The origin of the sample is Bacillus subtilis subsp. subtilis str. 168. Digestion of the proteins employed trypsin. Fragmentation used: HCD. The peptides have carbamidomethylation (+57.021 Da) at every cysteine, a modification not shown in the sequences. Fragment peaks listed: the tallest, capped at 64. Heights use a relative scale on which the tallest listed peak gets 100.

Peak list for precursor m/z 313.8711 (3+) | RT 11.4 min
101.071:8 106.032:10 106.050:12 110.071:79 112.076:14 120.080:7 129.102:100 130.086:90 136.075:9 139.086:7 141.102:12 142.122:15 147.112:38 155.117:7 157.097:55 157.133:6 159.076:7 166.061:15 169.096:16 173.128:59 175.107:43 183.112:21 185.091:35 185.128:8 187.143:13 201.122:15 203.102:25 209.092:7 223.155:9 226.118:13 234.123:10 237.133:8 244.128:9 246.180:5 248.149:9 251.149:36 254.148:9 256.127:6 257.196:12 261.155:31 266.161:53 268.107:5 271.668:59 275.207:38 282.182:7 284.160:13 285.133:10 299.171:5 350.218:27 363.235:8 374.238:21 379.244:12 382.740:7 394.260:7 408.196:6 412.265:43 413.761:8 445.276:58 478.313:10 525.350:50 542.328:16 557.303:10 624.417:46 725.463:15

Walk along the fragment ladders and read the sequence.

Since the precursor at m/z 313.8711 has charge 3+, its neutral mass is 938.591 Da.

y ions, from the C-terminus, starting at water plus a proton (19.018):
y1 147.112: +128.094 = K
y2 275.207: +128.095 = K
y3 412.265: +137.058 = H
y4 525.350: +113.085 = L/I
y5 624.417: +99.067 = V
y6 725.463: +101.046 = T
The whole peptide (MH+) lies 214.14 above the last y ion, matching perhaps L/I + T (order unknown)

Partial sequence: (214.14 Da)TVLHKK. Any L could be I.

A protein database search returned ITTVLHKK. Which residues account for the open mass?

- IT: calculated 214.132, observed 214.14
The peptide's calculated mass is 938.591 Da.

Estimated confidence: 0.99
Interpreted peaks:
  129.102 y1-H2O
  130.086 y1-NH3
  110.071 imm. H
  525.350 y4
  624.417 y5
  412.265 y3
  147.112 y1
  275.207 y2
  350.218 internal-VLH
  725.463 y6
  187.143 a2
  257.196 y2-H2O
  379.244 internal-LHK
  478.313 internal-VLHK
  413.761 y7++
  363.235 y6++